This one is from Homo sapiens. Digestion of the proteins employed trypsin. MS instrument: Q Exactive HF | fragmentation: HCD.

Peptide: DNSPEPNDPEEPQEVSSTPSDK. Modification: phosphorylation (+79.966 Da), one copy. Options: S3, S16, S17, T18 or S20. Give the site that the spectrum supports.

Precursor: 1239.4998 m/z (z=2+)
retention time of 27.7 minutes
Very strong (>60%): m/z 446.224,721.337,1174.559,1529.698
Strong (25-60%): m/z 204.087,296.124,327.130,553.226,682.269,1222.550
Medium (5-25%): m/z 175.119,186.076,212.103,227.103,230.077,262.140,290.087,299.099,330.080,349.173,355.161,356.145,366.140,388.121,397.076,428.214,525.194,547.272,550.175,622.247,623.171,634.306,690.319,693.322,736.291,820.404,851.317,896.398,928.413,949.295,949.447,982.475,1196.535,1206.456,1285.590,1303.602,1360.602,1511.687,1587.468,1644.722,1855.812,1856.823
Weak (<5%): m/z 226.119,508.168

The fragment evidence, y7 at 721.337, y11 at 1174.559 and y14 at 1529.698, agrees with S3 but not with S16. The fragment evidence, y7 at 721.337, y11 at 1174.559 and y14 at 1529.698, agrees with S3 but not with S17. The evidence from y7 at 721.337, y11 at 1174.559 and y14 at 1529.698 fits S3 and not T18. S3 bears the modification, and the peptide is DNS[+79.9663]PEPNDPEEPQEVSSTPSDK.

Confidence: 0.99
Ion assignments:
212.10,internal-PN
226.12,internal-PQ
227.10,internal-PE
230.08,b2
262.14,y2
299.10,b3-H3PO4
327.13,internal-PND
349.17,y3
355.16,internal-EPQ
356.15,internal-PEE
397.08,b3
428.21,y4-H2O
446.22,y4
525.19,b5-H3PO4
547.27,y5
553.23,internal-PEPND
622.25,b6-H3PO4
623.17,b5
634.31,y6
682.27,internal-PNDPEE
721.34,y7
736.29,b7-H3PO4
820.40,y8
851.32,b8-H3PO4
928.41,y17++
949.30,b8
949.45,y9
1174.56,y11
1206.46,b11-H3PO4
1285.59,y12-H2O
1303.60,y12
1511.69,y14-H2O
1529.70,y14
1644.72,y15
1855.81,y17
1856.82,y17 13C